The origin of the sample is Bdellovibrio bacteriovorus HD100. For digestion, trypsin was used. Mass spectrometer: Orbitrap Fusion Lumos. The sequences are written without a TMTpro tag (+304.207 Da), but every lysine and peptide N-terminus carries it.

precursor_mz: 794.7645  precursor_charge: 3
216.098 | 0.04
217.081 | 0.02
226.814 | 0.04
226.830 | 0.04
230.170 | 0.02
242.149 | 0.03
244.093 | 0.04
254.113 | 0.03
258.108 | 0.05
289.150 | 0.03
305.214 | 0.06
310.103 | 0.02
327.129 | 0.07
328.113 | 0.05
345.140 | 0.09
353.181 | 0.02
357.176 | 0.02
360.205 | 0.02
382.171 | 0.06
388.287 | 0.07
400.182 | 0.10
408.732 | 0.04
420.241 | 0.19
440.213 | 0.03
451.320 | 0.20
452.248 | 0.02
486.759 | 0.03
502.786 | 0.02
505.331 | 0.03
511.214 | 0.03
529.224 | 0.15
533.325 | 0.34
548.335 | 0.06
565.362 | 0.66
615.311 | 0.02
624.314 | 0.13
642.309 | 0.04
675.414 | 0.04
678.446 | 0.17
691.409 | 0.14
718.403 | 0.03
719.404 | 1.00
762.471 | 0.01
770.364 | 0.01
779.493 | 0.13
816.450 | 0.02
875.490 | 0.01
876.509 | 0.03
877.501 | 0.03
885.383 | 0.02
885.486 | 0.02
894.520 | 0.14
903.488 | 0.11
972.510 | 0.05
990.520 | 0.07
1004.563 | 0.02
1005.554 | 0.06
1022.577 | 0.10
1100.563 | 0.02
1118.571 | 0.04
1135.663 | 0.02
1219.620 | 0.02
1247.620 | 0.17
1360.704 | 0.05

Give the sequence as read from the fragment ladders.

The precursor sits at m/z 794.7645 with charge 3+, so the neutral mass is 2381.272 Da.

y fragments, read from the C-terminus, starting with one water and one proton (19.018):
y1 451.320: +432.302 = K(+304.21)
y2 565.362: +114.042 = N
y3 678.446: +113.084 = L/I
y4 779.493: +101.047 = T
y5 894.520: +115.027 = D
y6 1022.577: +128.057 = Q
y7 1135.663: +113.086 = L/I
Step from the last y ion to MH+: 1246.62 = an unread stretch

Start at 1.007 (a proton) and follow the b series from the N-terminus:
b1 420.241: +419.234 = D with the terminal +304.21
b2 533.325: +113.084 = L/I
b3 719.404: +186.079 = W
b4 816.450: +97.046 = P
b5 903.488: +87.038 = S
b6 990.520: +87.032 = S
b7 1118.571: +128.051 = Q
b8 1247.620: +129.049 = E
b9 1360.704: +113.084 = L/I

The match is the peptide DIWPSSQEIQDTINK. Its calculated mass is 2381.272 Da. Note that the steps do not separate L from I.

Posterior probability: 0.99
Explained peaks: 451.320 is y1, 565.362 is y2, 678.446 is y3, 779.493 is y4, 894.520 is y5, 1022.577 is y6, 1135.663 is y7, 420.241 is b1, 533.325 is b2, 719.404 is b3, 816.450 is b4, 903.488 is b5, 990.520 is b6, 1118.571 is b7, 1247.620 is b8, 1360.704 is b9, 548.335 is y2-NH3, 762.471 is y4-NH3, 876.509 is y5-H2O, 877.501 is y5-NH3, 1004.563 is y6-H2O, 1005.554 is y6-NH3, 502.786 is y6-H2O²⁺, 885.486 is b5-H2O, 972.510 is b6-H2O, 1100.563 is b7-H2O, 505.331 is a2, 691.409 is a3, 875.490 is a5, 1219.620 is a8, 216.098 is internal SQ, 217.081 is internal DT, 242.149 is internal IQ, 244.093 is internal QD, 258.108 is internal QE, 327.129 is internal SQE-H2O, 345.140 is internal SQE, 357.176 is internal IQD, 400.182 is internal PSSQ, 529.224 is internal PSSQE, 642.309 is internal PSSQEI, 305.214 is whole tag